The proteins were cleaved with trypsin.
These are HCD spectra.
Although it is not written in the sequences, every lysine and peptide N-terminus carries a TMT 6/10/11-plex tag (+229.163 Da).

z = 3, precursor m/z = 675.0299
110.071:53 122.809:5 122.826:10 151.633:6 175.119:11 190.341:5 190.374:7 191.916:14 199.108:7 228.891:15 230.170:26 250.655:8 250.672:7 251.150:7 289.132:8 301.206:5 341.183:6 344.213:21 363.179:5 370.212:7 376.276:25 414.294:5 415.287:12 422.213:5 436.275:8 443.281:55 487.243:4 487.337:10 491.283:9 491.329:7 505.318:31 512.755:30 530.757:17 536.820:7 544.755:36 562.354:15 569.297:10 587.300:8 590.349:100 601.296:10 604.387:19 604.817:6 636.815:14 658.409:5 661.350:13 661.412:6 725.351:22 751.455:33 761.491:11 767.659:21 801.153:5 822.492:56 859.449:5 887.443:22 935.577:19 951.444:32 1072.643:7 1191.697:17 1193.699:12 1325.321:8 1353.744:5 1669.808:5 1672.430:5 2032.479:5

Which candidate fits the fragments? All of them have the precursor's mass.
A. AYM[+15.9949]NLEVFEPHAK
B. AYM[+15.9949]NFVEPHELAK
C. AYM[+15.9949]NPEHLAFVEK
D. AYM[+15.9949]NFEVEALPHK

Which one? C, AYM[+15.9949]NPEHLAFVEK. Tally of matched b and y ions: 3 for A, 3 for B, 14 for C and 3 for D.

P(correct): 99%
Assignments: 376.276 y1, 505.318 y2, 604.387 y3, 751.455 y4, 822.492 y5, 935.577 y6, 1072.643 y7, 536.820 y7++, 301.206 b1, 725.351 b4, 951.444 b6, 544.755 b7++, 601.296 b8++, 636.815 b9++, 661.350 b4-CH4SO, 887.443 b6-CH4SO, 436.275 a2, 110.071 H immonium, 230.170 tag ion